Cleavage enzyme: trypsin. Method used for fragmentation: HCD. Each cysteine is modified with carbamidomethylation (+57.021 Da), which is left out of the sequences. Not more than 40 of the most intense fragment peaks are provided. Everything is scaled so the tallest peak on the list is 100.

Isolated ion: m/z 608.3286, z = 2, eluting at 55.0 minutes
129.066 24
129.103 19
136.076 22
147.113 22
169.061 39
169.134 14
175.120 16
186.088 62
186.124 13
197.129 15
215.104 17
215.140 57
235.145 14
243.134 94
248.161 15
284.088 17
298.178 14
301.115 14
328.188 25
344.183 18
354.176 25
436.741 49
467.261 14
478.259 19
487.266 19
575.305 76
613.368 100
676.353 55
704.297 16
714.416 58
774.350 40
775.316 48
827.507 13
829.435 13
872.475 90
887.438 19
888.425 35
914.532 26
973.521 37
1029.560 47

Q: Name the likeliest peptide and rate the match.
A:
1. IETPVTPTETK (99%)

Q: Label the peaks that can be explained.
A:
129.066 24 unassigned
129.103 19 y1-H2O
136.076 22 unassigned
147.113 22 y1
169.061 39 unassigned
169.134 14 int. PV-CO
175.120 16 unassigned
186.088 62 unassigned
186.124 13 unassigned
197.129 15 int. PV
215.104 17 unassigned
215.140 57 a2
235.145 14 unassigned
243.134 94 b2
248.161 15 y2
284.088 17 unassigned
298.178 14 int. TPV
301.115 14 unassigned
328.188 25 unassigned
344.183 18 b3
354.176 25 unassigned
436.741 49 y8²⁺
467.261 14 unassigned
478.259 19 unassigned
487.266 19 y9²⁺
575.305 76 y5
613.368 100 unassigned
676.353 55 y6
704.297 16 unassigned
714.416 58 unassigned
774.350 40 unassigned
775.316 48 unassigned
827.507 13 unassigned
829.435 13 unassigned
872.475 90 y8
887.438 19 unassigned
888.425 35 unassigned
914.532 26 unassigned
973.521 37 y9
1029.560 47 unassigned

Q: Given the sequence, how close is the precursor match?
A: Theoretical m/z = 608.3270, thus error = +2.6 ppm.

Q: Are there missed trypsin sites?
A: Missed cleavages: none.